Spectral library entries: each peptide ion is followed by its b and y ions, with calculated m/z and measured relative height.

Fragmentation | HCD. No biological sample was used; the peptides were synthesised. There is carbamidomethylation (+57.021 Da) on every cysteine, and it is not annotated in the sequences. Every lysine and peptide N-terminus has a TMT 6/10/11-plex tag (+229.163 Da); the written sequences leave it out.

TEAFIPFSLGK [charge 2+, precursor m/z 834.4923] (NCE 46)
331.218;0.270 b1
376.276;0.140 y1
433.297;0.270 y2
460.260;0.950 b2
531.298;1.000 b3
546.381;0.090 y3
633.413;0.110 y4
678.366;0.510 b4
780.482;0.040 y5
791.450;0.070 b5
877.534;0.140 y6

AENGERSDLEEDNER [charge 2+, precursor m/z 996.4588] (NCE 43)
175.119;0.850 y1
301.207;0.340 b1
304.162;0.080 y2
418.204;1.000 y3
430.250;0.240 b2
533.231;0.230 y4
544.293;0.200 b3
544.762;0.210 b8++
601.314;0.130 b4
631.784;0.070 y10++
662.274;0.230 y5
724.816;0.040 y12++
730.357;0.330 b5
781.838;0.050 y13++
787.860;0.190 b12++
791.317;0.060 y6
844.882;0.040 b13++
904.401;0.310 y7
1019.428;0.040 y8
1088.517;0.160 b8
1106.460;0.060 y9

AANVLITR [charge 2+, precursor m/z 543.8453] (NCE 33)
175.119;0.780 y1
276.167;0.090 y2
301.207;0.260 b1
389.251;0.050 y3
486.287;0.300 b3
502.335;0.080 y4
585.356;0.830 b4
601.403;0.060 y5
698.440;1.000 b5
715.446;0.100 y6
786.483;0.250 y7
811.524;0.440 b6
912.572;0.220 b7

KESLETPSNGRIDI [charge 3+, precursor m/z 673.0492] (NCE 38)
132.102;0.040 y1
247.129;0.110 y2
294.218;0.140 b1++
358.739;0.440 b2++
402.255;0.650 b3++
436.235;0.100 y8++
458.797;0.280 b4++
516.314;0.040 y4
523.318;1.000 b5++
573.336;0.190 y5
573.842;0.820 b6++
587.428;0.070 b1
622.369;0.040 b7++
665.885;0.190 b8++
687.378;0.070 y6
716.471;0.040 b2
722.906;0.100 b9++
751.417;0.100 b10++
774.410;0.160 y7
871.463;0.590 y8
916.587;0.050 b4
972.511;0.220 y9
1045.629;0.130 b5
1101.553;0.160 y10
1146.677;0.050 b6
1214.638;0.060 y11
1301.670;0.060 y12

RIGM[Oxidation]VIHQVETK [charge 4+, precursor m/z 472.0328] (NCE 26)
239.165;0.020 y2++
303.687;0.010 y3++
351.546;0.060 b7+++
352.210;0.020 b4++
353.221;0.020 y4++
376.276;0.180 y1
394.232;1.000 b8+++
394.906;0.180 y8+++
401.744;0.010 b5++
417.250;0.050 y5++
427.255;0.340 b9+++
458.286;0.090 b6++
470.269;0.340 b10+++
477.323;0.480 y2
503.952;0.030 b11+++
526.815;0.880 b7++
590.845;0.280 b8++
591.856;0.060 y8++
606.366;0.770 y3
640.379;0.030 b9++
704.900;0.020 b10++
705.434;0.300 y4
915.565;0.030 b6

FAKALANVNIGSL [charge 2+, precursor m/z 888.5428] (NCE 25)
219.134;0.010 y2
276.155;0.010 y3
377.239;0.030 b1
389.239;0.030 y4
448.276;0.010 b2
503.282;0.050 y5
530.850;0.050 b6++
587.871;0.100 b7++
602.351;0.010 y6
637.405;0.260 b8++
694.427;0.770 b9++
716.394;0.010 y7
750.969;1.000 b10++
779.479;0.390 b11++
787.431;0.010 y8
805.534;0.020 b3
822.995;0.420 b12++
876.571;0.020 b4
989.655;0.040 b5
1060.692;0.030 b6
1174.735;0.030 b7
1273.803;0.050 b8
1387.846;0.030 b9
1399.847;0.010 y12

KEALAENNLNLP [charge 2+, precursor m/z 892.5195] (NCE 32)
116.071;0.030 y1
229.155;0.030 y2
550.839;0.050 b6++
587.428;0.030 b1
607.861;0.110 b7++
664.882;0.570 b8++
716.471;0.020 b2
721.424;0.470 b9++
778.446;1.000 b10++
787.508;0.020 b3
834.988;0.290 b11++
900.592;0.040 b4
971.629;0.030 b5
1100.672;0.030 b6
1214.714;0.020 b7
1328.757;0.030 b8
1441.842;0.020 b9
1555.884;0.020 b10

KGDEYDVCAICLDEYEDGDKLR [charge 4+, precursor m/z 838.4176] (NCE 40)
175.119;0.130 y1
288.203;0.020 y2
294.218;0.010 b1++
322.728;0.020 b2++
323.234;0.190 y3++
380.242;0.360 b3++
380.748;0.080 y4++
409.258;0.260 y5++
444.763;0.130 b4++
466.772;0.040 y6++
526.295;0.070 b5++
531.293;0.010 y7++
583.808;1.000 b6++
587.428;0.020 b1
612.825;0.050 y8++
633.343;0.200 b7++
645.461;0.090 y3
677.346;0.090 y9++
713.358;0.270 b8++
734.859;0.060 y10++
748.876;0.180 b9++
759.477;0.060 b3
760.488;0.020 y4
791.402;0.040 y11++
805.418;0.040 b10++
817.509;0.120 y5
871.417;0.070 y12++
888.519;0.020 b4
927.959;0.020 y13++
932.536;0.040 y6
963.477;0.020 y14++
1051.582;0.010 b5
1061.579;0.030 y7
1166.609;0.090 b6
1224.642;0.030 y8
1265.678;0.020 b7
1353.685;0.030 y9
1425.708;0.020 b8
1468.712;0.030 y10
1496.746;0.010 b9
1581.796;0.010 y11
1741.826;0.010 y12

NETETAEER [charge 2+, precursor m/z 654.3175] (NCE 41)
175.119;1.000 y1
304.162;0.900 y2
344.213;0.220 b1
473.256;0.340 b2
504.241;0.060 y4
574.303;0.290 b3
605.289;0.210 y5
703.346;0.500 b4
734.332;0.060 y6
804.394;0.420 b5
835.379;0.260 y7
875.431;0.330 b6
1004.473;0.330 b7

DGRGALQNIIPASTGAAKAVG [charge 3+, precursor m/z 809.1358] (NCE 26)
345.197;0.020 b1
521.286;0.070 b8++
577.828;0.360 b9++
579.838;0.190 y11++
603.403;0.030 y4
634.370;1.000 b10++
636.380;0.020 y12++
674.440;0.030 y5
682.896;0.020 b11++
718.415;0.050 b12++
745.477;0.020 y6
761.931;0.040 b13++
802.498;0.060 y7
812.454;0.030 b14++
840.965;0.010 b15++
876.484;0.020 b16++
903.546;0.030 y8
912.002;0.020 b17++
990.578;0.030 y9
1041.105;0.020 y20++
1061.615;0.020 y10
1154.648;0.020 b9
1158.668;0.290 y11
1267.732;0.080 b10
1271.752;0.020 y12